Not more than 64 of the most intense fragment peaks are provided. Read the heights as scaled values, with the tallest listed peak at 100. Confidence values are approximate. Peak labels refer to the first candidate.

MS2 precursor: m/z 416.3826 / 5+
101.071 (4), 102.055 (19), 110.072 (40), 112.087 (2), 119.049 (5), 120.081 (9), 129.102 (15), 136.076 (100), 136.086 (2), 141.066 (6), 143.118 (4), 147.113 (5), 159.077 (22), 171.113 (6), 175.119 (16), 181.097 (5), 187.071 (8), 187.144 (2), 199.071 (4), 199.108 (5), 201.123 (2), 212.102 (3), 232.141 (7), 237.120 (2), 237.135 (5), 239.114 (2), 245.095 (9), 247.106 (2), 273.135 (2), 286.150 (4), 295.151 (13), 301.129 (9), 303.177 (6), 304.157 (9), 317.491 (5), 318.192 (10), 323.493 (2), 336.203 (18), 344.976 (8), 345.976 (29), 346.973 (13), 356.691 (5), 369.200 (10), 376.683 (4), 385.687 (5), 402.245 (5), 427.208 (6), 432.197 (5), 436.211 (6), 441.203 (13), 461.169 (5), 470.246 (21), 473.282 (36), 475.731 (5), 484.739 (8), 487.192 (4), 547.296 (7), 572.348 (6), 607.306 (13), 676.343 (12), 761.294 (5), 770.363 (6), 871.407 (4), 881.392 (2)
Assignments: 175.119 [y_1 +R], 232.141 [y_2 +G], 369.200 [y_3 +H], 470.246 [y_4 +T], 607.306 [y_5 +H], 304.157 [y_5 2+], 770.363 [y_6 +Y], 385.687 [y_6 2+], 871.407 [y_7 +T], 436.211 [y_7 2+], 484.739 [y_8 2+ +P], 323.493 [y_8 3+], 187.071 [b_2 +DA], 487.192 [b_4 +YH], 295.151 [y_5-H2O 2+], 376.683 [y_6-H2O 2+], 427.208 [y_7-H2O 2+], 475.731 [y_8-H2O 2+], 159.077 [a_2], 171.113 [internal PT-CO], 181.097 [internal PT-H2O], 199.108 [internal PT], 239.114 [internal HT], 245.095 [internal PM(ox)], 273.135 [internal YH-CO], 301.129 [internal YH], 461.169 [internal PM(ox)SE], 102.055 [immonium E], 110.072 [immonium H], 112.087 [immonium R-NH3], 136.076 [immonium Y]
What it could be:
1) DAYHPM(ox)SEYPTYHTHGR: almost certain, 99%
Elemental formula: C91H124N26O29S | Share of listed intensity explained: 59% | Cleavages seen: 10 of 16 | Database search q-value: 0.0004 | Protein match: Mucin 1 (Muc1, A0A8B6PI35) | Precursor neutral mass: 2076.877 Da | Order not shown by the fragments: D1-A2, Y3-H4, P5-Y9

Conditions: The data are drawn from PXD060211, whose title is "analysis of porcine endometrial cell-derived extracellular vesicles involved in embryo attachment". Sample from Sus scrofa domesticus. Conditions of this sample: strain: primary endometrial cells; material: extracellular vesicles from cell culture medium; medium: DMEM without fetal bovine serum. Peptides were generated by digestion with trypsin. Mass spectrometer used: Q Exactive.